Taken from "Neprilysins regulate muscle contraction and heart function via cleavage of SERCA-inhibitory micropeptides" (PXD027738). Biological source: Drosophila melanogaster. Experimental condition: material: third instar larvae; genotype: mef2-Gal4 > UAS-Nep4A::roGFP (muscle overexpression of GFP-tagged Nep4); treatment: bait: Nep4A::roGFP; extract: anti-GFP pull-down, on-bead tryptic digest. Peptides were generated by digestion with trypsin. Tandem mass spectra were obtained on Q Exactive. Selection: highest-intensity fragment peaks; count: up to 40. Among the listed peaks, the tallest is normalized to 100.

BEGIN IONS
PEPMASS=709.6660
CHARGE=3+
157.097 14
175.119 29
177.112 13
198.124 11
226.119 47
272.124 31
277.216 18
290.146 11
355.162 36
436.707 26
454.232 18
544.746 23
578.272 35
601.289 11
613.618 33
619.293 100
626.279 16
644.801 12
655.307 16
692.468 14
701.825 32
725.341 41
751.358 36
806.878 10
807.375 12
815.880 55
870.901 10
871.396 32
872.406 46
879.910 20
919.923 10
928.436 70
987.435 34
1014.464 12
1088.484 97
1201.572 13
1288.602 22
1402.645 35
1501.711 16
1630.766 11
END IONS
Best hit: VGDPQEVNSITDFFC(+57.02)KDR
Assignment confidence: 0.99
Competing matches: none found
Mods: carbamidomethylation on C15
Measured neutral mass: 2125.976 Da
What each peak is: 619.293 y15³⁺, 1088.484 y8, 928.436 y15²⁺, 815.880 y13²⁺, 226.119 int(PQ), 872.406 y6, 725.341 b7, 355.162 int(PQE), 751.358 y12²⁺, 1402.645 b13, 578.272 y4, 987.435 y7, 871.396 y14-NH3²⁺, 701.825 y11²⁺, 272.124 b3, 175.119 y1, 436.707 y6²⁺, 544.746 y8²⁺, 1288.602 y10, 879.910 y14²⁺, 454.232 int(PQEV), 626.279 b6, 1501.711 y12, 655.307 int(PQEVNS), 157.097 b2, 1201.572 y9, 644.801 y10²⁺, 807.375 y13-NH3²⁺, 1014.464 y17²⁺, 1630.766 y13, 601.289 y9²⁺, 290.146 y2, 198.124 int(PQ-CO), 919.923 y15-NH3²⁺, 806.878 y13-H2O²⁺, 870.901 y14-H2O²⁺